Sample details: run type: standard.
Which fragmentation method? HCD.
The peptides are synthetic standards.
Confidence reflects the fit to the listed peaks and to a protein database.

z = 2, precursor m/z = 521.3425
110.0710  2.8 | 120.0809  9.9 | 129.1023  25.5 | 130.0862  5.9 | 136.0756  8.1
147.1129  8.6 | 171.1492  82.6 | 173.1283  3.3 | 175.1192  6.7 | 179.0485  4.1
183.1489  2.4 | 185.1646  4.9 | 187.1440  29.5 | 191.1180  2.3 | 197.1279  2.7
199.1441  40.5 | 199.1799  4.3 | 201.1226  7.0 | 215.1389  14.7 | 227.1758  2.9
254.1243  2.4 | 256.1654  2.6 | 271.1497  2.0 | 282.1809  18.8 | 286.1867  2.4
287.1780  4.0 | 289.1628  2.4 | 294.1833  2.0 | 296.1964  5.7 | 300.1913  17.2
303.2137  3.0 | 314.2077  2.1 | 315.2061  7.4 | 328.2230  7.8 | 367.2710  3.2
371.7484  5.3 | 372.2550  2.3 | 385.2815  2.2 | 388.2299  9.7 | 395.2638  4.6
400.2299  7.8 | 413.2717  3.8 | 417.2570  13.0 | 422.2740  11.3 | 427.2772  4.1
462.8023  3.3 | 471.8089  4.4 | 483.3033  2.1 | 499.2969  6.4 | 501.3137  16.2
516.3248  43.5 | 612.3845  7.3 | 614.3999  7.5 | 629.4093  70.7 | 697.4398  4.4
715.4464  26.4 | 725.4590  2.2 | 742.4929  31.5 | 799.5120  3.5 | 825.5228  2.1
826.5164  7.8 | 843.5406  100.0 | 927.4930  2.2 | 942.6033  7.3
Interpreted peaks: 129.1023 -> y1-H2O, 130.0862 -> y1-NH3, 147.1129 -> y1, 171.1492 -> a2, 173.1283 -> internal VT-CO, 187.1440 -> internal TL-CO, 197.1279 -> internal TL-H2O, 199.1441 -> b2, 199.1799 -> internal LL-CO, 201.1226 -> internal VT, 215.1389 -> internal TL, 227.1758 -> internal LL, 271.1497 -> internal NR, 282.1809 -> b3-H2O, 286.1867 -> y2-NH3, 296.1964 -> internal VTL-H2O, 300.1913 -> b3, 303.2137 -> y2, 314.2077 -> internal VTL, 315.2061 -> y5++, 328.2230 -> internal TLL, 371.7484 -> y6++, 385.2815 -> a4, 395.2638 -> b4-H2O, 400.2299 -> y3-NH3, 413.2717 -> b4, 417.2570 -> y3, 422.2740 -> y7++, 462.8023 -> y8-H2O++, 471.8089 -> y8++, 483.3033 -> internal LVNR, 499.2969 -> y4-NH3, 516.3248 -> y4, 612.3845 -> y5-NH3, 629.4093 -> y5, 742.4929 -> y6, 825.5228 -> y7-H2O, 826.5164 -> y7-NH3, 843.5406 -> y7, 942.6033 -> y8
Candidates:
#1 VVTLLVNRK	0.99
PTMs: none
Theoretical neutral mass: 1040.6706 Da
Mass error: -0.2 ppm
Intensity explained: 82%
Neutral mass: 1040.670 Da
Order taken from the database: none